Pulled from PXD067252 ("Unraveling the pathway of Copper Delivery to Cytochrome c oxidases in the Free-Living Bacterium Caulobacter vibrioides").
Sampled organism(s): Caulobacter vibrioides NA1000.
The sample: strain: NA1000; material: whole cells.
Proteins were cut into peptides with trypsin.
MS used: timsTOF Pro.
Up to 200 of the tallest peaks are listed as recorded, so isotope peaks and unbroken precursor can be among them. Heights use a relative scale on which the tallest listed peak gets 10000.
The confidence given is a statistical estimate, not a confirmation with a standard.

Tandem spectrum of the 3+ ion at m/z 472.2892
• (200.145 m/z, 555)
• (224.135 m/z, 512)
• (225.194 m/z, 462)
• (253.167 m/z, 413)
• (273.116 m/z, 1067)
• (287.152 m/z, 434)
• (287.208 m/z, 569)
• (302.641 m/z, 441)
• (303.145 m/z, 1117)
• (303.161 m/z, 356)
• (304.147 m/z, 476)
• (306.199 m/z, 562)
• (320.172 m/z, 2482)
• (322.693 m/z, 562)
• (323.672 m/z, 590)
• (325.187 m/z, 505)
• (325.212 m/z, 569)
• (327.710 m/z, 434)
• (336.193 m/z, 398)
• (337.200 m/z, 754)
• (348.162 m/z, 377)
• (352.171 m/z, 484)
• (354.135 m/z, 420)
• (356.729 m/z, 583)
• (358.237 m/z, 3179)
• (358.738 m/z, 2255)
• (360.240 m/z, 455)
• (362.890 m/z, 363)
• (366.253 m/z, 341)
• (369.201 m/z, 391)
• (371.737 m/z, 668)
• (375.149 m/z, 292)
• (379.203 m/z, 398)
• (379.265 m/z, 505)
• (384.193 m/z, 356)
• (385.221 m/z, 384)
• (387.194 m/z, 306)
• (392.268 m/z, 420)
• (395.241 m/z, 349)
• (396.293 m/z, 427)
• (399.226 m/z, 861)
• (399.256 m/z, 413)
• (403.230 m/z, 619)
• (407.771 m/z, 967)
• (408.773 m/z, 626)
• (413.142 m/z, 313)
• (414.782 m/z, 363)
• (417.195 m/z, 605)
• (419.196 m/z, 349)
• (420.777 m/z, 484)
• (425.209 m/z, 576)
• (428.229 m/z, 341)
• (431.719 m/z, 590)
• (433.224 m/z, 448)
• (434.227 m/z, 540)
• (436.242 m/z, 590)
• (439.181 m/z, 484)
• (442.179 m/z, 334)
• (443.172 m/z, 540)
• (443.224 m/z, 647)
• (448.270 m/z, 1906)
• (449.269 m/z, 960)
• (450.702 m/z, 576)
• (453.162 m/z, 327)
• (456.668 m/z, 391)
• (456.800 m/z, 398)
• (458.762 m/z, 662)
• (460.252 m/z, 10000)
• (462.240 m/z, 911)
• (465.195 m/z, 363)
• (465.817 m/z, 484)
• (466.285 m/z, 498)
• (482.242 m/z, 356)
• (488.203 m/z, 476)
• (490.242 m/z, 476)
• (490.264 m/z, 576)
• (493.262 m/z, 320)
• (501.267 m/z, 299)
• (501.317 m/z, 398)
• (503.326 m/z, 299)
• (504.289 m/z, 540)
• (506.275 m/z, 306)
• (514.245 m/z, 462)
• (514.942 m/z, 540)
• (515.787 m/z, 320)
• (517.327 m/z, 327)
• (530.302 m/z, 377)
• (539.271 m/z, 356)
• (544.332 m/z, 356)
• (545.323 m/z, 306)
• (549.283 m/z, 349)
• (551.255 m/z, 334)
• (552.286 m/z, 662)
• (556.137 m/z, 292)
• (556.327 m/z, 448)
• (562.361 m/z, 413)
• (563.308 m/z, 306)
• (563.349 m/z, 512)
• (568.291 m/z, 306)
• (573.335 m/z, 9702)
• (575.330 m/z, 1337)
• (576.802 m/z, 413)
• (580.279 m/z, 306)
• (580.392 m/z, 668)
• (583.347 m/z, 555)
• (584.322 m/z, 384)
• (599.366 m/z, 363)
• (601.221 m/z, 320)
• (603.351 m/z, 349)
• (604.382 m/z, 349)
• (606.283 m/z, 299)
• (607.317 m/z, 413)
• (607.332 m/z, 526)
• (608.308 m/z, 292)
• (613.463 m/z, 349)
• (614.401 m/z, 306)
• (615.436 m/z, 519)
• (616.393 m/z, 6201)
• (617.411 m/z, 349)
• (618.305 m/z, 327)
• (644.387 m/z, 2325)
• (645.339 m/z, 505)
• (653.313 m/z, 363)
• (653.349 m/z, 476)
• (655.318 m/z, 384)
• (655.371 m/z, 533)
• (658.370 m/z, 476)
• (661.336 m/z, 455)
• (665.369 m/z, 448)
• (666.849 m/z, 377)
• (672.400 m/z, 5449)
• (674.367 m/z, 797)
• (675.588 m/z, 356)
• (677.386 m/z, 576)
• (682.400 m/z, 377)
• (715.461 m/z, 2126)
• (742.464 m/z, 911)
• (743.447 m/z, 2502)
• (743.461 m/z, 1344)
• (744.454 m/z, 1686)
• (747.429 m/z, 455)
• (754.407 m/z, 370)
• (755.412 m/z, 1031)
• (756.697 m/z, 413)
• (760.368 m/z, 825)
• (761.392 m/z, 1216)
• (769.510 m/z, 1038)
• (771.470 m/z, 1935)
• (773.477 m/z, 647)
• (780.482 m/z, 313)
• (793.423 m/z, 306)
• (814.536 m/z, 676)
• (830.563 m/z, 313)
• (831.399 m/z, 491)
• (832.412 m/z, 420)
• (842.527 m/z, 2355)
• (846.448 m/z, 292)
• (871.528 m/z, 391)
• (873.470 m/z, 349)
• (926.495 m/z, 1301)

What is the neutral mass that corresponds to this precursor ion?
Mass (neutral) 1413.846 Da, computed as (m/z − 1.00728) × 3.

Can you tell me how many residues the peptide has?
Peptide length = 12 residues.

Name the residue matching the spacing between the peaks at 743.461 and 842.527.
Delta = 99.066; match: valine (V) (residue mass 99.068).

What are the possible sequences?
YRKPVVVIGIDR
Conf.: near certain

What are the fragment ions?
y4	460.252
y5	573.335
a5	616.393
y6	672.400
b2	320.172
b7	842.527
b5	644.387
a6	715.461
y7	771.470
b3	448.270
b6	743.461
b2-17	303.145
y2-17	273.116
b3 13C	449.269
IGID internal	399.226
y4-17	443.224
y3	403.230
b5^2	322.693
y6-17	655.371
p-18^3	466.285
b2-17 13C	304.147
y3-18	385.221
a4	517.327
b4	545.323